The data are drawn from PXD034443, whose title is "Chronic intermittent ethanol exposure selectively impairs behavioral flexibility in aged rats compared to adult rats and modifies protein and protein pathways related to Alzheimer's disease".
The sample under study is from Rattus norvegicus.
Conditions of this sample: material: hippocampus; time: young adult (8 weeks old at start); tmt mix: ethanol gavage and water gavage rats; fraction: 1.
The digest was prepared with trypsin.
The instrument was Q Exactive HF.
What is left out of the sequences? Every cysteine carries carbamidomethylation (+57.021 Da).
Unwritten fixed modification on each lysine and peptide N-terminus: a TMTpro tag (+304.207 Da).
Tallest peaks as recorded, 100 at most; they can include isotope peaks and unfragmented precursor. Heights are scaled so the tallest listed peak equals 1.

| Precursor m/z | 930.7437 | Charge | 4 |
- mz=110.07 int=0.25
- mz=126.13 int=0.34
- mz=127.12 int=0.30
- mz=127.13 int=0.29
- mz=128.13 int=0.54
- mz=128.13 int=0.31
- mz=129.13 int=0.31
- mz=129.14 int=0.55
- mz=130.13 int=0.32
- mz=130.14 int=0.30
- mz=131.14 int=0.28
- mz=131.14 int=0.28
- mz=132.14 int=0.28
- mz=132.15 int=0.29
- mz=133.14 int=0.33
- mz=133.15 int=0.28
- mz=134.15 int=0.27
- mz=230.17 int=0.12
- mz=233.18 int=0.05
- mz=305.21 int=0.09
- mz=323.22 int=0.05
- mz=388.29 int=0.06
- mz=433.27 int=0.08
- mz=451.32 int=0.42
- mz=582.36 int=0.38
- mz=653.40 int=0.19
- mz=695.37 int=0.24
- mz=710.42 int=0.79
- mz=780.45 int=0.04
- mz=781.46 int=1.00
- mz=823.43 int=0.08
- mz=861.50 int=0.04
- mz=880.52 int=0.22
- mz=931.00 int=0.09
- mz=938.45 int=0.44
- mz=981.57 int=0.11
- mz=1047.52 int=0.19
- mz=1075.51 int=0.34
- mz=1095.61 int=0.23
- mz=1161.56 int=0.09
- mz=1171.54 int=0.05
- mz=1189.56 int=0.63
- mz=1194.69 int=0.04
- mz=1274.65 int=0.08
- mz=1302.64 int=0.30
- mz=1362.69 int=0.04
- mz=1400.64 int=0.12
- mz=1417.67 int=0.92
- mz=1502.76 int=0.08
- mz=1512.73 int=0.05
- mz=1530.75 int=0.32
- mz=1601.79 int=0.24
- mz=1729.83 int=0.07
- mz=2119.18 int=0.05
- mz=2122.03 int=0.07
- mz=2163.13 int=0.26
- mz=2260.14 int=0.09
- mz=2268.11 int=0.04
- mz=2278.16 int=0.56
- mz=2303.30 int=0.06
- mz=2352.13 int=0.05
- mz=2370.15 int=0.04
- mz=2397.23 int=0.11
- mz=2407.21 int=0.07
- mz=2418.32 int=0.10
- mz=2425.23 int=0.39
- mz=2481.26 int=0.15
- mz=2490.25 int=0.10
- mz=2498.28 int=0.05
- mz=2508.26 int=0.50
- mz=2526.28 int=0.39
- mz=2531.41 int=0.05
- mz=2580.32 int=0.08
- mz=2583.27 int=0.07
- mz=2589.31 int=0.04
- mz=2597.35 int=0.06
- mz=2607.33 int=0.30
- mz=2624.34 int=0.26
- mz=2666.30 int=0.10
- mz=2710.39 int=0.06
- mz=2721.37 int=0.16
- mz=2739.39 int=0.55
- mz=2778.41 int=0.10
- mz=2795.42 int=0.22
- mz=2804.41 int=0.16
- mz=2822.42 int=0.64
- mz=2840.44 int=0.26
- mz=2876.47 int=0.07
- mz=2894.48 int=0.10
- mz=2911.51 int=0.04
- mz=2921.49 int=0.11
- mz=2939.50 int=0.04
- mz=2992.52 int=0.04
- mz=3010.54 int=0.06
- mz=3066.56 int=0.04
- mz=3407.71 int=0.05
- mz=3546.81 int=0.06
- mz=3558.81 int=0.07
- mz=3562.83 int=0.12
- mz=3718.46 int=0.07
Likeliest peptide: QFDQDHNLDLAEKDFTVNTVAGAMK
ID confidence: 0.99
Formula: C145[13C]21H262N36[15N]6O51S | Monoisotopic mass: 3718.9446 Da | Mass error: +0.3 ppm | Matched intensity: 87% | Backbone bonds with an ion: 22 of 24 | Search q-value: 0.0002 | Source protein: Rho GTPase-activating protein 35 (Arhgap35, P81128) | Position in protein: 1298-1322 | Neutral mass: 3718.946 Da | Order taken from the database: F2-D3, E12-K13
Labelled peaks:
ion	m/z
y5	781.46
b9	1417.67
y4	710.42
b19-H2O	2822.42
b7	1189.56
b14	2278.16
tag reporter	129.14
b18	2739.39
tag reporter	128.13
b16-H2O	2508.26
b5	938.45
y1	451.32
b16	2526.28
b15	2425.23
y2	582.36
tag reporter	126.13
b6	1075.51
tag reporter	133.14
tag reporter	130.13
b10	1530.75
tag reporter	129.13
tag reporter	128.13
tag reporter	130.14
b8	1302.64
tag reporter	127.12
b17-H2O	2607.33
tag reporter	127.13
tag reporter	132.15
tag reporter	131.14
tag reporter	132.14
tag reporter	131.14
tag reporter	133.15
tag reporter	134.15
b13	2163.13
b19	2840.44
imm H	110.07
b11	1601.79
b3	695.37
y8	1095.61
y6	880.52
a6	1047.52
y3	653.40
b18-H2O	2721.37
b9-NH3	1400.64
b20-H2O	2921.49
a15	2397.23
y7	981.57
y17	2418.32
b14-H2O	2260.14
intact tag	305.21
a7	1161.56
b4	823.43
b1	433.27
a10	1502.76
a8	1274.65
b15-H2O	2407.21
b21	3010.54
y16	2303.30
a16	2498.28
y18	2531.41
b10-H2O	1512.73
b7-H2O	1171.54
y14	2119.18
y9	1194.69
a20	2911.51
b20	2939.50
b21-H2O	2992.52